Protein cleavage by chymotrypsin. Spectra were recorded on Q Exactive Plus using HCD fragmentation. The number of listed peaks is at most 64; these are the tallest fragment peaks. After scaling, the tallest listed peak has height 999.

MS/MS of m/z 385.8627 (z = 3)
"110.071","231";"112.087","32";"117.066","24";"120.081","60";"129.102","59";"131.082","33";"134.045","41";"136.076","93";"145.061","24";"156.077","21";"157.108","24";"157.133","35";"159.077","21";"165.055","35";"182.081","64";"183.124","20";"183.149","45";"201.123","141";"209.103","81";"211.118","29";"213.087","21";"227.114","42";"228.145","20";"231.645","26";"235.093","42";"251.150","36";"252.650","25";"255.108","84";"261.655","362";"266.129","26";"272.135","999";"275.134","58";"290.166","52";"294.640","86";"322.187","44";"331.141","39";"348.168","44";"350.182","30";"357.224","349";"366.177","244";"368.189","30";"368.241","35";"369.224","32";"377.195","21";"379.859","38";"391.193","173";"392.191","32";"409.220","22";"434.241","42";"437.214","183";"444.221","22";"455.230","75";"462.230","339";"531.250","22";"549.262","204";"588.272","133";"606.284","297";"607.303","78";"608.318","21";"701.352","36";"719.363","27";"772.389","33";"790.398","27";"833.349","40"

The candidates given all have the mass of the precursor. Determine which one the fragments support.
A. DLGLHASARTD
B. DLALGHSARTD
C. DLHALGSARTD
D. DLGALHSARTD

Chosen: C (DLHALGSARTD).

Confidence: almost certain
Labelled peaks: y1 at 134.045; y2 at 235.093; y3 at 391.193; y4 at 462.230; y5 at 549.262; y5^2+ at 275.134; y6 at 606.284; y7 at 719.363; y8 at 790.398; b3 at 366.177; b4 at 437.214; y4-H2O at 444.221; y5-H2O at 531.250; y5-H2O^2+ at 266.129; y6-H2O at 588.272; y6-H2O^2+ at 294.640; y7-H2O at 701.352; y8-H2O at 772.389; y9-H2O^2+ at 455.230; b3-H2O at 348.168; a2 at 201.123; a4 at 409.220; p-H2O^3+ at 379.859; internal GS-CO at 117.066; internal SA-CO at 131.082; internal GS at 145.061; internal SA at 159.077; internal HA at 209.103; internal AR at 228.145; internal LH at 251.150; internal LHA at 322.187; imm H at 110.071; imm R-NH3 at 112.087